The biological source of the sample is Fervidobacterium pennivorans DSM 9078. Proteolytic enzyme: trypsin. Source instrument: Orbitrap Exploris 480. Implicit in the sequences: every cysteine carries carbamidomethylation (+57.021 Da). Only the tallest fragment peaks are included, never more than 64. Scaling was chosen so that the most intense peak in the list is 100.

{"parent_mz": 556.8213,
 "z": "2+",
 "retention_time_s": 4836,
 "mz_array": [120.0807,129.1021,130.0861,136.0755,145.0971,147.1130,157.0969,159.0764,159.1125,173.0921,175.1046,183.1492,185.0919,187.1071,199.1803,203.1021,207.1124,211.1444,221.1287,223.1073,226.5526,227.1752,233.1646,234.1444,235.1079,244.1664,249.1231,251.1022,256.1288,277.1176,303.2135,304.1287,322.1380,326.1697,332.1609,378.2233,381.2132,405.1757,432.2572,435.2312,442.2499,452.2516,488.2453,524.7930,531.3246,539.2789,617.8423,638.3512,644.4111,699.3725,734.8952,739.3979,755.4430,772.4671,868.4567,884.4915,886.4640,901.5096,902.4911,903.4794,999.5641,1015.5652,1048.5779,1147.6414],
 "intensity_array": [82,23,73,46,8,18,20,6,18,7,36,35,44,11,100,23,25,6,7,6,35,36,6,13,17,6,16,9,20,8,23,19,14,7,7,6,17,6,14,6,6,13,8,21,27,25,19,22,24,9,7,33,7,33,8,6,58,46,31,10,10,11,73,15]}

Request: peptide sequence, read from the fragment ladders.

The precursor ion at m/z 556.8213 carries charge 2+, so its neutral mass is 1111.628 Da.

y ions in order from the C-terminus, measured from water plus a proton (19.018):
y1 147.1130: +128.0952 = K
y2 234.1444: +87.0314 = S
y3 381.2132: +147.0688 = F
y4 452.2516: +71.0384 = A
y5 539.2789: +87.0273 = S
y6 638.3512: +99.0723 = V
y7 739.3979: +101.0467 = T
y8 886.4640: +147.0661 = F
MH+ minus the last y ion: 226.17 = tentatively L/I + L/I

Result: <226.17>FTVSAFSK, incomplete where a mass is shown.

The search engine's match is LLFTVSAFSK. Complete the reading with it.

Gap 226.17 -> LL (226.168)
Total: 1111.628 Da calculated, 1111.628 Da from the precursor.

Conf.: 0.99
Fragment assignments: 147.1130 (y(1) +K), 234.1444 (y(2) +S), 381.2132 (y(3) +F), 452.2516 (y(4) +A), 539.2789 (y(5) +S), 638.3512 (y(6) +V), 739.3979 (y(7) +T), 886.4640 (y(8) +F), 227.1752 (b(2) +LL), 129.1021 (y(1)-H2O), 130.0861 (y(1)-NH3), 868.4567 (y(8)-H2O), 199.1803 (a(2)), 120.0807 (F immonium)
Looks chimeric with: TTAYSVFEQLVEKR [z=3] - 203.1021 (b(2)), 303.2135 (y(2)), 432.2572 (y(3)), 531.3246 (y(4)), 644.4111 (y(5)), 772.4671 (y(6)), 901.5096 (y(7)), 1048.5779 (y(8)), 1147.6414 (y(9))